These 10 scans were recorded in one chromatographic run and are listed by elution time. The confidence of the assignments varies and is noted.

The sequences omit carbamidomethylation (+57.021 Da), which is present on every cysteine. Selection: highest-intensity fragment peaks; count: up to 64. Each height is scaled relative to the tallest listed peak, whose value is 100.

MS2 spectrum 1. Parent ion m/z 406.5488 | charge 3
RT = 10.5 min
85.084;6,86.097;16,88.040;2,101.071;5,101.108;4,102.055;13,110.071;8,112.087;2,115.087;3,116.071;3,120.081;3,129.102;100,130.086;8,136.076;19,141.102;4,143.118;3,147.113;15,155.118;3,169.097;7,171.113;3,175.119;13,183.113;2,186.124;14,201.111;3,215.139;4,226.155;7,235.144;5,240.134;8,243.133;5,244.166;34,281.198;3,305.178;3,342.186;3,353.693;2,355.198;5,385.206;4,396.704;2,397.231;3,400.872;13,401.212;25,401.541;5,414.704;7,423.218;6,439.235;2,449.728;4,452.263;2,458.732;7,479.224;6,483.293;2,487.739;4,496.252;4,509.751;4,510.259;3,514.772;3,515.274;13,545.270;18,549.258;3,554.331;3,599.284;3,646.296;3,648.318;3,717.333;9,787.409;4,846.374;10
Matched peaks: y1 (147.113), y2 (244.166), y8^2 (509.751), y9^2 (545.270), b7^2 (423.218), b8^2 (487.739), y1-H2O (129.102), y1-NH3 (130.086), y2-H2O (226.155), y3-H2O (355.198), b2-NH3 (183.113), b7-NH3^2 (414.704), b8-NH3^2 (479.224), a1 (101.108), p-NH3^3 (400.872), int(ANR) (342.186), immonium D (88.040), immonium E (102.055), immonium R-NH3 (112.087), immonium Y (136.076)
First choice: KANRPYDEPK, secure, 99%
Modifications: none; Calculated mass: 1216.6200 Da; Share of listed intensity explained: 53%; Protein match: Calretinin (Calb2, Q08331); Organism: Mus musculus; Precursor neutral mass: 1216.625 Da

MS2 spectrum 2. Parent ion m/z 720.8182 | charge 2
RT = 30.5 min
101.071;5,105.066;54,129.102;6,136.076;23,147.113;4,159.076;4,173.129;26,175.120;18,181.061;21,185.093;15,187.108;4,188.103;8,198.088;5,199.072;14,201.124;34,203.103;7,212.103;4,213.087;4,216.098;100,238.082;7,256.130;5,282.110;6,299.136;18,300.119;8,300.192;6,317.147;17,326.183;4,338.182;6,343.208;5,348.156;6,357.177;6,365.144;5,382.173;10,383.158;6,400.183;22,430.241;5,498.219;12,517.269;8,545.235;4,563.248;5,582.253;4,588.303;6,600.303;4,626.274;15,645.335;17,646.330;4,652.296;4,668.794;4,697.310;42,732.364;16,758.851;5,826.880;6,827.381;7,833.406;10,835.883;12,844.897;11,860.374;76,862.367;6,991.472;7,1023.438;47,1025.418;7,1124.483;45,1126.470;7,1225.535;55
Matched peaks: y1 (175.120), y2 (338.182), y3 (498.219), y4 (626.274), y5 (697.310), y6 (860.374), y7 (1023.438), y8 (1124.483), y9 (1225.535), b2 (216.098), b3 (317.147), b2-H2O (198.088), b2-NH3 (199.072), b3-H2O (299.136), b3-NH3 (300.119), b4-H2O (400.183), b5-H2O (563.248), a2 (188.103), int(TT-H2O) (185.093), int(TT) (203.103), immonium Q (101.071), immonium Y (136.076)
First choice: SQTTYYAQCYR, secure, 99%
Modifications: only the fixed ones; Calculated mass: 1439.6140 Da; Share of listed intensity explained: 60%; Protein match: Endophilin-B2 (Sh3glb2, Q8R3V5); Organism: Mus musculus; Precursor neutral mass: 1439.622 Da

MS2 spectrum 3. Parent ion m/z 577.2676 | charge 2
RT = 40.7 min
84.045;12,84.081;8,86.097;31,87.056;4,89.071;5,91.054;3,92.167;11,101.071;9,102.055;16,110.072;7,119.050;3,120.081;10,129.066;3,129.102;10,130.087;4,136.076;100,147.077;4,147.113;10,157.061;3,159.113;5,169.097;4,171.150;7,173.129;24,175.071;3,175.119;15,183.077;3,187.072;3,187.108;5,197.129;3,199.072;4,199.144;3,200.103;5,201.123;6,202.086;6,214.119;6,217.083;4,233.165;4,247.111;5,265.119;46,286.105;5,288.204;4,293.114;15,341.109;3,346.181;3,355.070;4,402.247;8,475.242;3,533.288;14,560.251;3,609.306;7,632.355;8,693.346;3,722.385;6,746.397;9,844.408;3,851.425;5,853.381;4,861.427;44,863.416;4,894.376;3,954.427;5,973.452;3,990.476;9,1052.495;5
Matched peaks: y1 (175.119), y3 (475.242), y5 (693.346), y6 (853.381), y7 (954.427), b2 (200.103), b2-NH3 (183.077), immonium Q-NH3 (84.045), immonium N (87.056), immonium Q (101.071), immonium F (120.081)
First choice: AQTCAFWNR, probable, 90%
Modifications: only the fixed ones; Calculated mass: 1152.5135 Da; Share of listed intensity explained: 12%; Protein match: Acetylcholinesterase (Ache, P21836); Organism: Mus musculus; Precursor neutral mass: 1152.521 Da

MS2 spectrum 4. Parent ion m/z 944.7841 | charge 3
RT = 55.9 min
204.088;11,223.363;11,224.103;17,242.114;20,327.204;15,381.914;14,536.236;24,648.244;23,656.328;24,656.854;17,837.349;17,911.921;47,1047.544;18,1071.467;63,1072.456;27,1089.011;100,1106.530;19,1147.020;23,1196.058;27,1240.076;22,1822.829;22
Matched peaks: y8 (837.349), y10 (1071.467), y10^2 (536.236), y19^2 (911.921), y23^2 (1089.011), y25^2 (1196.058), b3 (242.114), b7 (656.328), b3-H2O (224.103)
First choice: GPSLSVDPEGAPSTAAGPGLPHGEGSTACR, uncertain, 60% / something unlisted, uncertain, 40%
Precursor neutral mass: 2831.330 Da

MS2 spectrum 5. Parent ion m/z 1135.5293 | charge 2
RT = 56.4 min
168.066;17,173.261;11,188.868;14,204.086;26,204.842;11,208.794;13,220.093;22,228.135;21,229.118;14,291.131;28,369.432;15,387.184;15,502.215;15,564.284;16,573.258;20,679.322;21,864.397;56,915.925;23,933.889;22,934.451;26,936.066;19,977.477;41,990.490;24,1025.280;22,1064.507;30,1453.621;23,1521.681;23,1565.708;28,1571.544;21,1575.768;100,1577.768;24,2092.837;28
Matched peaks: y2 (220.093), y3 (291.131), b5 (564.284), b6 (679.322), b8 (864.397), b9 (977.477), b10 (1064.507), b15 (1565.708), y4-NH3 (387.184), y5-NH3 (502.215)
First choice: AHNLQDGQLSDTGDLGEDIASN, probable, 90%
Modifications: none; Calculated mass: 2269.0095 Da; Share of listed intensity explained: 35%; Protein match: Kinesin-like protein KIF21A (Kif21a, Q9QXL2); Organism: Mus musculus; Precursor neutral mass: 2269.044 Da

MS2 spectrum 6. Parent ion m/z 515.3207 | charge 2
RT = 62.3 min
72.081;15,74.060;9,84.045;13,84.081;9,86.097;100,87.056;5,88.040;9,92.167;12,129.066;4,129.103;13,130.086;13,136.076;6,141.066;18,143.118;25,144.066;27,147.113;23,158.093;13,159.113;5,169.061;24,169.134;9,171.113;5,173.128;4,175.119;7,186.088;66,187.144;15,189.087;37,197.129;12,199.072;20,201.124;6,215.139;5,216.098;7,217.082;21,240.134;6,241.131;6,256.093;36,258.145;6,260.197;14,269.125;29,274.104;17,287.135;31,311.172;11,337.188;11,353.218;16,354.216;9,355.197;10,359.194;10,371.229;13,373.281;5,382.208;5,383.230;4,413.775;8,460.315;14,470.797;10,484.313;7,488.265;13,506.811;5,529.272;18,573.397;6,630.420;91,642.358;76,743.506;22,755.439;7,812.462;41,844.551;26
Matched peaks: y1 (147.113), y2 (260.197), y3 (373.281), y4 (460.315), y5 (573.397), y6 (630.420), y7 (743.506), y8 (844.551), b2 (186.088), b3 (287.135), y1-H2O (129.103), y1-NH3 (130.086), y8-H2O^2 (413.775), y9-H2O^2 (470.797), b2-NH3 (169.061), b3-H2O (269.125), b4-H2O (382.208), a2 (158.093), p-NH3^2 (506.811), int(IG-CO) (143.118), int(IG) (171.113), int(IS-CO) (173.128), int(TI-CO) (187.144), int(TI-H2O) (197.129), int(IS) (201.124), int(TI) (215.139), int(NT) (216.098), int(GIS-H2O) (240.134), int(GIS) (258.145), int(IGIS) (371.229), immonium T (74.060), immonium K-NH3 (84.081), immonium L/I (86.097), immonium N (87.056)
First choice: ANTIGISLIK, secure, 99%
Modifications: none; Calculated mass: 1028.6230 Da; Share of listed intensity explained: 57%; Protein match: Glycerol-3-phosphate dehydrogenase [NAD(+)], cytoplasmic (Gpd1, P13707); Organism: Mus musculus; Precursor neutral mass: 1028.627 Da

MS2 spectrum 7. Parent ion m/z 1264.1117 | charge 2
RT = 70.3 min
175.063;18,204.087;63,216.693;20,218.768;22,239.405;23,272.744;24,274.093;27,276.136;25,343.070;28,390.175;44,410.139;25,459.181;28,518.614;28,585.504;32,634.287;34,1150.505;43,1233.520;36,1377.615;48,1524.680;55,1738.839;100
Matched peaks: y10 (1150.505), y12 (1377.615), y13 (1524.680), y15 (1738.839), b2 (276.136), b3 (390.175)
First choice: FQNVNSVTLFVQSNQGEEETTR, probable, 90%
Modifications: none; Calculated mass: 2526.1987 Da; Share of listed intensity explained: 44%; Protein match: Thioredoxin-like protein 1 (Txnl1, Q8CDN6); Organism: Mus musculus; Precursor neutral mass: 2526.209 Da

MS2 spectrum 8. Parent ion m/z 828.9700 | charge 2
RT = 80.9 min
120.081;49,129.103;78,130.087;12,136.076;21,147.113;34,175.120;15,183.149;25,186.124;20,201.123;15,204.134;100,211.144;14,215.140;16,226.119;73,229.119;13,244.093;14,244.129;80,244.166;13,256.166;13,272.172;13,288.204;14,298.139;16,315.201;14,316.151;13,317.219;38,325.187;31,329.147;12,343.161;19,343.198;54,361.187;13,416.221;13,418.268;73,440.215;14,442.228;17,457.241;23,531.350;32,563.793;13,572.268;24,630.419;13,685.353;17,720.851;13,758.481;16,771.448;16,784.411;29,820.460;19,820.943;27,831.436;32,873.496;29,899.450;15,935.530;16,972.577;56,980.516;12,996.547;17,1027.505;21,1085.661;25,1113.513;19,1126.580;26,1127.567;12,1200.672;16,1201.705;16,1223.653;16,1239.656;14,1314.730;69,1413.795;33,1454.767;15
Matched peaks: y1 (147.113), y2 (204.134), y3 (317.219), y4 (418.268), y5 (531.350), y6 (630.419), y7 (758.481), y8 (873.496), y9 (972.577), y10 (1085.661), y11 (1200.672), y12 (1314.730), y13 (1413.795), y14^2 (771.448), b2 (244.129), b3 (343.198), b4 (457.241), b5 (572.268), b6 (685.353), b7 (784.411), b8 (899.450), b9 (1027.505), b10 (1126.580), b10^2 (563.793), b11 (1239.656), y1-H2O (129.103), y1-NH3 (130.087), y2-H2O (186.124), b2-H2O (226.119), b3-H2O (325.187), b4-NH3 (440.215), a3 (315.201), p-NH3^2 (820.460), int(DI-CO) (201.123), int(IT) (215.140), int(DI) (229.119), int(DQ) (244.093), int(VND) (329.147), int(NDI) (343.161), int(VNDI) (442.228)
First choice: DKVNDIVDQVITIGK, secure, 99%
Modifications: none; Calculated mass: 1655.9094 Da; Share of listed intensity explained: 74%; Protein match: Glutamate receptor 2 (Gria2, P23819); Organism: Mus musculus; Precursor neutral mass: 1655.925 Da

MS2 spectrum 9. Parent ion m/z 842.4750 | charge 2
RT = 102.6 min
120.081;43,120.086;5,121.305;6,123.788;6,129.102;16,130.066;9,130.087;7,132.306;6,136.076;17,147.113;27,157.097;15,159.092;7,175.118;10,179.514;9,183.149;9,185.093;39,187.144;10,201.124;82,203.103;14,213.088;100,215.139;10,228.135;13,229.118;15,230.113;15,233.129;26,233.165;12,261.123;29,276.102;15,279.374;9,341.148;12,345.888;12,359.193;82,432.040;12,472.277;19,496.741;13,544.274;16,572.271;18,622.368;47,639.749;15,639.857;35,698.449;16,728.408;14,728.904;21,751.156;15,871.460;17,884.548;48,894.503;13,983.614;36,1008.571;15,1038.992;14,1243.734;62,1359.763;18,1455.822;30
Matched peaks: y1 (147.113), y3 (359.193), y4 (472.277), y6 (698.449), y8 (884.548), y9 (983.614), y11 (1243.734), y11^2 (622.368), y13 (1455.822), y13^2 (728.408), b2 (229.118), y1-H2O (129.102), y1-NH3 (130.087), a2 (201.124), int(PD-CO) (185.093), int(PD) (213.088), int(PY-CO) (233.129), int(PY) (261.123), int(PDPYV) (572.271), immonium Y (136.076), y13^2 13C (728.904)
First choice: DLPDPYVSVLLLPDK, secure, 99%
Modifications: none; Calculated mass: 1682.9131 Da; Share of listed intensity explained: 64%; Protein match: Extended synaptotagmin-1 (Esyt1, Q3U7R1); Organism: Mus musculus; Precursor neutral mass: 1682.935 Da

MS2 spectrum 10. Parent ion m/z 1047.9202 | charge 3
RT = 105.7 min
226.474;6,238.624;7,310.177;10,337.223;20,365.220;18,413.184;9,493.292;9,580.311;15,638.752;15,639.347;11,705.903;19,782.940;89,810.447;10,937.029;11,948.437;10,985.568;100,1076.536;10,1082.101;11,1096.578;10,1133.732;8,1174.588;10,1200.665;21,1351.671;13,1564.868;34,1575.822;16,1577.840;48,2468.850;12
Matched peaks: y10 (985.568), y10^2 (493.292), y12 (1200.665), y14^2 (705.903), y16 (1564.868), y16^2 (782.940), y22^2 (1082.101), b5 (639.347), b10 (1076.536), b15 (1577.840), int(PLPG) (365.220), int(PWE) (413.184), int(PGPLSQ) (580.311)
First choice: LLPWEEGPGPPPPPLPGPLSQPQASALATVK, uncertain, 60% / something unlisted, uncertain, 40%
Precursor neutral mass: 3140.739 Da

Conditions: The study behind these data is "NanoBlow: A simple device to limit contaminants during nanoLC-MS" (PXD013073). The sample was obtained from Mus musculus. The study tests a simple gas-curtain device (NanoBlow) that keeps contaminant ions out of the mass spectrometer inlet during nanoLC-MS. A mouse brain tryptic digest was injected repeatedly at two peptide loads to follow contaminant build-up and peptide identifications over many injections. Whole mouse brain lysed in SDC, reduced/alkylated, trypsin digested, HLB-SPE cleanup; Easy-nLC 1000 with 7 cm C18-AQ column, 12 or 120 min gradients, Q Exactive positive mode, top-15 DDA HCD. Sample details: material: brain tryptic digest; dose: 100 ng peptide injected. Proteins were digested with trypsin. Instrument used: Q Exactive. Fragmentation used: HCD.